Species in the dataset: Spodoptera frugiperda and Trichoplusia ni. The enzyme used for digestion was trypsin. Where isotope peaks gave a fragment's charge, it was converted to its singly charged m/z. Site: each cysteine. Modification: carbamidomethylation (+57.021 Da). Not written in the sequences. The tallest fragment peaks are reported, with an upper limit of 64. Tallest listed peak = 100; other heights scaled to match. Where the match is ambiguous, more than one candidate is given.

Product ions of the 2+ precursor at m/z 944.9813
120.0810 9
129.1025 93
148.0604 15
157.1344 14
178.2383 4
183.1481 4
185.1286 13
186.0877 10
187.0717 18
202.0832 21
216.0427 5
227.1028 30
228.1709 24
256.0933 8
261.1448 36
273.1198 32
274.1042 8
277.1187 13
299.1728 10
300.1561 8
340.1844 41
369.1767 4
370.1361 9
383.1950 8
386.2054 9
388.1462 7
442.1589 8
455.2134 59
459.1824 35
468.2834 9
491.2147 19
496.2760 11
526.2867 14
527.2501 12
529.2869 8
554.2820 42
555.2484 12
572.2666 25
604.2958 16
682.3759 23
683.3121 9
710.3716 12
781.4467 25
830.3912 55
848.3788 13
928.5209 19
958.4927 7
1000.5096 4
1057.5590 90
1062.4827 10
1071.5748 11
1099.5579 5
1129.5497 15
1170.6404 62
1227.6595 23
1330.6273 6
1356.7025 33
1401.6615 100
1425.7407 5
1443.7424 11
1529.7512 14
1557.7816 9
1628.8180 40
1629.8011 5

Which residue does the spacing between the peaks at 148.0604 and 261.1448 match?
The spacing of 113.0844 matches leucine or isoleucine (L/I), whose residue mass is 113.0841.

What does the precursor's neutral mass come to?
Multiplying (m/z − 1.00728) by 2 gives a neutral mass of 1887.948 Da.

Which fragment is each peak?
148.0604 -> y1 +E, 261.1448 -> y2 +I, 228.1709 -> b2 +VK, 682.3759 -> b6, 781.4467 -> b7 +V, 928.5209 -> b8 +F, 1057.5590 -> b9 +E, 529.2869 -> b9 2+, 1170.6404 -> b10 +I, 1227.6595 -> b11 +G, 1356.7025 -> b12 +E, 1443.7424 -> b13 +S, 1557.7816 -> b14 +N, 1628.8180 -> b15 +A, 256.0933 -> internal-GES-H2O, 273.1198 -> internal-SNA, 274.1042 -> internal-GES, 299.1728 -> internal-NAI, 300.1561 -> internal-EIG, 340.1844 -> internal-PEI, 386.2054 -> internal-SNAI, 388.1462 -> internal-GESN, 455.2134 -> internal-PEID, 468.2834 -> internal-KPEI, 491.2147 -> internal-DVFE, 554.2820 -> internal-PEIDV, 120.0810 -> Imm-F

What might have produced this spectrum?
VKPEIDVFEIGESNAIE
Confidence: 0.99
Alternative assignments: none found